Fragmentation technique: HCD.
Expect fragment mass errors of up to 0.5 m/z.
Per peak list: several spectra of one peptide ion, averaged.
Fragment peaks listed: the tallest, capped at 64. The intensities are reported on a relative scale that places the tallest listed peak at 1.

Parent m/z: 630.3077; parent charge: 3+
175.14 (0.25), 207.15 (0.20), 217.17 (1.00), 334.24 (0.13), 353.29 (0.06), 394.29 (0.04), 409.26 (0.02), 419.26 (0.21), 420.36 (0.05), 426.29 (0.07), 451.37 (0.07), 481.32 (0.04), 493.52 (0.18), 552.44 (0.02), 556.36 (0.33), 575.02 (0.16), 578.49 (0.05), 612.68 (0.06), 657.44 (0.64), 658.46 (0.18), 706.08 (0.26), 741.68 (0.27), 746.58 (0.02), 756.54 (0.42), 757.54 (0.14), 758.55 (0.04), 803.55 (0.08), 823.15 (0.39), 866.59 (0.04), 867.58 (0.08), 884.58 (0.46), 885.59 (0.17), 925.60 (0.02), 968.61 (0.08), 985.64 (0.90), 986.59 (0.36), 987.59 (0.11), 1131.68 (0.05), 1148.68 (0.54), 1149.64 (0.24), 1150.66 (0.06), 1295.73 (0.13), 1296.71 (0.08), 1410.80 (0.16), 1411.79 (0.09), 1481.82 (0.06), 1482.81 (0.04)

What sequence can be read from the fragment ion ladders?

The precursor, m/z 630.3077 with charge state 3+, has neutral mass 1887.901 Da.

Here is the y series, read from the C-terminus and starting from water plus a proton (19.018):
y1 175.14: +156.12 = R
y3 419.26: +244.12 = possibly D + E, or F + P, or L/I + M, or M(+15.99) + P
y4 556.36: +137.10 = H
y5 657.44: +101.08 = T
y6 756.54: +99.10 = V
y7 884.58: +128.04 = K/Q
y8 985.64: +101.06 = T
y9 1148.68: +163.04 = Y
y10 1295.73: +147.05 = F
y11 1410.80: +115.07 = D
y12 1481.82: +71.02 = A
Last y -> MH+ (whole peptide): 407.09 = an unresolved gap

That gives <407.09>ADFYT(K/Q)VTH<244.12>R; these steps do not settle the rest.

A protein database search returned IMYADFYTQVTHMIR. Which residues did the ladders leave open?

407.09: IMY, 407.188 by calculation
244.12: MI, 244.125 by calculation
Calculated mass 1887.901 Da; observed 1887.901 Da.

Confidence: secure
Fragment matches: a2 (217.17); y8 (985.64); y5 (657.44); y9 (1148.68); y7 (884.58); y6 (756.54); y13 2+ (823.15); y8 iso1 (986.59); y4 (556.36); y12 2+ (741.68); y11 2+ (706.08); y1 (175.14); y9 iso1 (1149.64); y3 (419.26); y8 2+ (493.52); y5 iso1 (658.46); y7 iso1 (885.59); y11 (1410.80); y9 2+ (575.02); y6 iso1 (757.54); y10 (1295.73); y11 iso1 (1411.79); y8-NH3 (968.61); y7-NH3 (867.58); y10 iso1 (1296.71); a4 (451.37); y12 (1481.82); y9-NH3 (1131.68); y3 iso1 (420.36); y12 iso1 (1482.81); y7-H2O (866.59)